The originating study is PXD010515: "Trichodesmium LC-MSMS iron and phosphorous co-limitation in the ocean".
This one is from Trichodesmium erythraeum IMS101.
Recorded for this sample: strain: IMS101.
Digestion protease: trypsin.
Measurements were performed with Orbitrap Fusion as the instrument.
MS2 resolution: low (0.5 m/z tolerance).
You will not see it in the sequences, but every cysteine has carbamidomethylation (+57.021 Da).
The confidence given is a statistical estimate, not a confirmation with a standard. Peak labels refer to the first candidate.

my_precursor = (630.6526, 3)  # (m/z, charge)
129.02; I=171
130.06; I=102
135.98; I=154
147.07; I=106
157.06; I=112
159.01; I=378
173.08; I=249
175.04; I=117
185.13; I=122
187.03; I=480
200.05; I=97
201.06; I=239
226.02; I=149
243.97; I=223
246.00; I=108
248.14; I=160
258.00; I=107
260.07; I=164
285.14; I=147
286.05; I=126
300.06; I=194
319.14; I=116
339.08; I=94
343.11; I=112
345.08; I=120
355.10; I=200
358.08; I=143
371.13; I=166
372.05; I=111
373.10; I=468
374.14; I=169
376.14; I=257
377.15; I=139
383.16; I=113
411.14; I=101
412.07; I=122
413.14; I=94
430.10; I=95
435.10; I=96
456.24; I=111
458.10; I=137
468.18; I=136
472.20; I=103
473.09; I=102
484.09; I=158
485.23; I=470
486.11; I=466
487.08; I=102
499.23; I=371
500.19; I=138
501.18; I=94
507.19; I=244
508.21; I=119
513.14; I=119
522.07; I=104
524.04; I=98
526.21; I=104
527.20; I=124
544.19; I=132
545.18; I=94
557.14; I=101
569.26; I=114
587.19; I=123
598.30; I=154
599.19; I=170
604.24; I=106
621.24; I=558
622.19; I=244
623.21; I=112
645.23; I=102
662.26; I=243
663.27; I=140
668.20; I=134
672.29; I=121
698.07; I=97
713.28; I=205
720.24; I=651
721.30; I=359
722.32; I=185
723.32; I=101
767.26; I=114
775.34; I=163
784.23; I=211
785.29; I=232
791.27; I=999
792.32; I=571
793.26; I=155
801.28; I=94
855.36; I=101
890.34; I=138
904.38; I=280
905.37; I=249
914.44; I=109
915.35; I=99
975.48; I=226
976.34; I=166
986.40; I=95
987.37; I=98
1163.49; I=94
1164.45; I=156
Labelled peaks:
147.07 → y1 +K
248.14 → y2 +T
319.14 → y3 +A
376.14 → y4 +G
507.19 → y5 +M
621.24 → y6 +N
720.24 → y7 +V
791.27 → y8 +A
904.38 → y9 +I
975.48 → y10 +A
1163.49 → y12 +GM
187.03 → b2 +DA
243.97 → b3 +G
373.10 → b4 +E
599.19 → b6 +II
784.23 → b8 +QG
986.40 → b10 +MA
129.02 → y1-H2O
358.08 → y4-H2O
226.02 → b3-H2O
767.26 → b8-NH3
159.01 → a2
345.08 → a4
458.10 → b9++ or a5
374.14 → b4 iso1
622.19 → y6 iso1
721.30 → y7 iso1
792.32 → y8 iso1
976.34 → y10 iso1
Peptide: DAGEIIQGMAIAVNMGATK 99%
Modifications: none
Elemental formula: C79H136N22O27S2
Monoisotopic mass: 1888.9387 Da
Explained intensity: 44%
Cleavages seen: 16 of 18
Species: Trichodesmium erythraeum
Order taken from the database: D1-A2